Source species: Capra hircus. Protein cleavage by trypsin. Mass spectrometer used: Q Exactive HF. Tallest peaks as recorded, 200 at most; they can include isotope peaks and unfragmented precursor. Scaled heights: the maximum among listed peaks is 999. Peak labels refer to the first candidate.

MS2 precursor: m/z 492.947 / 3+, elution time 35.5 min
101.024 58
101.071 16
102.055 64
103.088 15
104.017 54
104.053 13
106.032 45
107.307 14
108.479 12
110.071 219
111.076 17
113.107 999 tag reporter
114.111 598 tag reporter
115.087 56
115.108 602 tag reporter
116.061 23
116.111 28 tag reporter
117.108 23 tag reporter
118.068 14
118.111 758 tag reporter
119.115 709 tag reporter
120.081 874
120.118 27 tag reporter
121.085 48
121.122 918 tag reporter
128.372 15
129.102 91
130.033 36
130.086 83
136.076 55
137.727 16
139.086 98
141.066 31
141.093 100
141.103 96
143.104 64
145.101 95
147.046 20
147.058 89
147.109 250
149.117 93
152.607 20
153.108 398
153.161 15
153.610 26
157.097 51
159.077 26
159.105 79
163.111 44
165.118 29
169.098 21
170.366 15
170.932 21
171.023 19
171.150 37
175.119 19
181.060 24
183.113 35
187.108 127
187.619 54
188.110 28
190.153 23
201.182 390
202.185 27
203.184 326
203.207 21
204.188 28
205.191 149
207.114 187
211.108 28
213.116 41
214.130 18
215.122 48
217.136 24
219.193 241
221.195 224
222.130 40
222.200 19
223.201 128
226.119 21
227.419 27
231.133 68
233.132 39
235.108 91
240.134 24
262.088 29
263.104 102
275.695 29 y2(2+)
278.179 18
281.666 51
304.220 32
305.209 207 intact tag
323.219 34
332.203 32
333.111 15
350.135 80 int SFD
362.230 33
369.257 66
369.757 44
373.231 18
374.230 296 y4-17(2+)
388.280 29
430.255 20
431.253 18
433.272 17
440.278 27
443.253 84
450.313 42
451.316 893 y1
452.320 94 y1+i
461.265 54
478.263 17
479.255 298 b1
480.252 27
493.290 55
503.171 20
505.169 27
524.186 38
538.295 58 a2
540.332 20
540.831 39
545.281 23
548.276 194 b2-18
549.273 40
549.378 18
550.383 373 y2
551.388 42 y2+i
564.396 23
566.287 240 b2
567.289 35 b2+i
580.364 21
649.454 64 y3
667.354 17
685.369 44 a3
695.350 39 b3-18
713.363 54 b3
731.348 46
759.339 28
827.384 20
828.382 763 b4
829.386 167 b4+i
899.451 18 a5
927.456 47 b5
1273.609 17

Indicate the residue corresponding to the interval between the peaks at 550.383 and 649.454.
gap=99.071; residue=valine (V); residue mass=99.068

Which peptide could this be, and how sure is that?
[+304.2054]-C[+71.0371]SFDVVK[+304.2054]
Match probability: 90%

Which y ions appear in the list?
y1, y2 and y3.

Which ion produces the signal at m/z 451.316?
The ion y1 gives the peak at m/z 451.316; it corresponds to the last residue (K), charge 1+.